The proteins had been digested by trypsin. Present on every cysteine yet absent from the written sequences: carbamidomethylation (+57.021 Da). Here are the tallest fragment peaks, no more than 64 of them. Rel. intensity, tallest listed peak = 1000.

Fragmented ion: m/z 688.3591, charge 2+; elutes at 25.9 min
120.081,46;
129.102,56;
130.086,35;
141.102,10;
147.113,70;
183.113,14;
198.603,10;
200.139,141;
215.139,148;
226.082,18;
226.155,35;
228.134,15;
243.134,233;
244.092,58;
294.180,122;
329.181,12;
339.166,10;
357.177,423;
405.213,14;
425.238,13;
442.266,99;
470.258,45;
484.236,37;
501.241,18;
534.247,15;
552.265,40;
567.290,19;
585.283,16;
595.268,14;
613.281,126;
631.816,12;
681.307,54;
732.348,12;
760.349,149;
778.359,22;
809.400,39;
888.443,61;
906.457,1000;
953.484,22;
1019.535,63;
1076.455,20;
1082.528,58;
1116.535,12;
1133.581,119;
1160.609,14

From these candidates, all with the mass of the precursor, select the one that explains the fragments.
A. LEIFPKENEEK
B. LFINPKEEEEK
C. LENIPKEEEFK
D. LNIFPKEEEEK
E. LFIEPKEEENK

Option C. Match counts for b and y ions: 5 for A, 4 for B, 15 for C, 5 for D and 2 for E.

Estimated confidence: 0.99
Assignments:
| m/z | ion |
|---|---|
| 120.081 | imm. F |
| 129.102 | y1-H2O+ |
| 130.086 | y1-NH3+ |
| 147.113 | y1+ |
| 200.139 | internal NI-CO |
| 215.139 | a2+ |
| 226.082 | internal EN-H2O |
| 226.155 | internal PK |
| 228.134 | internal NI |
| 243.134 | b2+ |
| 244.092 | internal EN |
| 294.180 | y2+ |
| 329.181 | a3+ |
| 339.166 | b3-H2O+ |
| 357.177 | b3+ |
| 405.213 | y3-H2O+ |
| 442.266 | a4+ |
| 470.258 | b4+ |
| 484.236 | internal PKEE |
| 534.247 | y4-H2O+ |
| 552.265 | y4+ |
| 567.290 | y9++ |
| 613.281 | internal PKEEE |
| 631.816 | y10++ |
| 681.307 | y5+ |
| 760.349 | internal PKEEEF |
| 809.400 | y6+ |
| 888.443 | y7-H2O+ |
| 906.457 | y7+ |
| 953.484 | b8+ |
| 1019.535 | y8+ |
| 1082.528 | b9+ |
| 1133.581 | y9+ |